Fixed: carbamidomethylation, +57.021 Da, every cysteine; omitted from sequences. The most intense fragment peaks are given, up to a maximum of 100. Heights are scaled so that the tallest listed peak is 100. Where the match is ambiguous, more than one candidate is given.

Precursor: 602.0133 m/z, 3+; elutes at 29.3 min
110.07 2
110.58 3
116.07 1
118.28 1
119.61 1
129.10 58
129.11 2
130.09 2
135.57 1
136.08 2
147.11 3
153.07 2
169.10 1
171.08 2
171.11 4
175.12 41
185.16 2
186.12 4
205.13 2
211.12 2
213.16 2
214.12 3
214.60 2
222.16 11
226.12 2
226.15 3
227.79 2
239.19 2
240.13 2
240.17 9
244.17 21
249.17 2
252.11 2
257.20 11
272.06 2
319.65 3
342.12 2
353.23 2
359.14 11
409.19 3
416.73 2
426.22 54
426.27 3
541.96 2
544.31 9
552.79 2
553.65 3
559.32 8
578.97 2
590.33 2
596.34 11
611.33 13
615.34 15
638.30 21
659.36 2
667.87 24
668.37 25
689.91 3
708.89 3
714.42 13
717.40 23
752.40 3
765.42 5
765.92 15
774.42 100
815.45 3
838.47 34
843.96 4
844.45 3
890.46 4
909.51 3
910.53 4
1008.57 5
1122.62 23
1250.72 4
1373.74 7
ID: KKNVLTNVLRPDNHR (confidence 0.99)
PTMs: none | Molecular formula: C77H134N28O22 | Theoretical neutral mass: 1803.0227 Da | Precursor error: -2.6 ppm | Protein's organism: Homo sapiens | Residues whose order the peaks leave open: T6-R10, P11-D12, N13-H14
Peak assignments: 175.12 -> y1, 426.22 -> y3, 638.30 -> y5, 319.65 -> y5²⁺, 611.33 -> y10²⁺, 667.87 -> y11²⁺, 717.40 -> y12²⁺, 774.42 -> y13²⁺, 838.47 -> y14²⁺, 559.32 -> y14³⁺, 257.20 -> b2, 129.10 -> b2²⁺, 186.12 -> b3²⁺, 689.91 -> b12²⁺, 409.19 -> y3-NH3, 890.46 -> y7-NH3, 708.89 -> y12-NH3²⁺, 765.42 -> y13-H2O²⁺, 765.92 -> y13-NH3²⁺, 239.19 -> b2-H2O, 240.17 -> b2-NH3, 353.23 -> b3-H2O, 596.34 -> prec-NH3³⁺, 185.16 -> internal VL-CO, 213.16 -> internal VL, 214.12 -> internal NV, 252.11 -> internal NH, 110.07 -> Imm-H, 129.11 -> Imm-R, 668.37 -> y11²⁺ 13C

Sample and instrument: The analysed material came from Homo sapiens. Proteins were proteolysed with trypsin. Fragmentation type: HCD.